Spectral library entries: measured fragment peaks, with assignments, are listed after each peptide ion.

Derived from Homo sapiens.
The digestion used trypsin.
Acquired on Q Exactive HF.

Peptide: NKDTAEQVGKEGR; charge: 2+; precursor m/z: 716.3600
103.070/2
110.656/2
129.103/22
175.119/4 "y1"
204.134/5
209.093/4
218.067/2
226.118/8 "b2-17"
232.140/8 "y2"
243.143/2 "b2"
253.129/3
272.129/2
306.029/5
311.208/3
329.218/3
340.159/2 "b3-18"
358.171/3 "b3"
361.784/2
370.208/14
388.219/100
483.293/3
501.304/16
542.254/5
546.301/9 "y5"
560.266/12
588.330/9
645.365/3 "y6"
659.336/5 "y12^2+"
698.388/10
699.344/9
707.849/10 "precursor-17^2+"
773.427/9 "y7"
902.455/5 "y8"
960.478/4
973.503/8 "y9"
1074.546/14 "y10"
1189.591/17 "y11"
1219.346/2
1457.365/3
Match probability: 99%